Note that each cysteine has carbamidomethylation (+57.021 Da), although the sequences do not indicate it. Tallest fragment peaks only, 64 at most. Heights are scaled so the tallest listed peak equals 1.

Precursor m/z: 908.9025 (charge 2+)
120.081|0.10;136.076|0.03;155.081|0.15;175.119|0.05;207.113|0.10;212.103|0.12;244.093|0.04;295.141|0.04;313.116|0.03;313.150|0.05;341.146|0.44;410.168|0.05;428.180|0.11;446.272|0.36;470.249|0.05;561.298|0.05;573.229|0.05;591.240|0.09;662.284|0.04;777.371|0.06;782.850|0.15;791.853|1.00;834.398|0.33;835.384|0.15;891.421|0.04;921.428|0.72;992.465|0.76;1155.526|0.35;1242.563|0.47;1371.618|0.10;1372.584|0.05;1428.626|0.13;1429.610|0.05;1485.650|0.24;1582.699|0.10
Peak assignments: 175.119 y1 +R, 446.272 y4 +GTI, 561.298 y5 +D, 777.371 y7 +SE, 834.398 y8 +G, 921.428 y9 +S, 992.465 y10 +A, 1155.526 y11 +Y, 1242.563 y12 +S, 1371.618 y13 +E, 1428.626 y14 +G, 1485.650 y15 +G, 1582.699 y16 +P, 791.853 y16++, 662.284 b7, 782.850 y16-H2O++, 207.113 a2, 155.081 int(PG), 212.103 int(PGG), 244.093 int(GGE), 341.146 int(PGGE), 428.180 int(PGGES), 591.240 int(PGGESY), 120.081 F immonium, 136.076 Y immonium
Ranking:
#1 FSPGGESYASGSEDGTIR | 99%
Modifications: none
Precursor error: -0.4 ppm
Share of listed intensity explained: 91%
Backbone bonds with an ion: 13 of 17
Protein: Serine-threonine kinase receptor-associated protein (A0A3Q7FUV3)
Position in protein: 290-307
Organism: Solanum lycopersicum
Order not shown by the fragments: F1-S2, S12-E13, G15-I17

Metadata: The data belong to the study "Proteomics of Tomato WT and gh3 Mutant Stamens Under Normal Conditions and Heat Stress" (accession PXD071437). organism=Solanum lycopersicum. Recorded for this sample: strain: Micro-Tom; material: stamens from 10 mm floral buds. The digestion used trypsin. Which instrument? Q Exactive.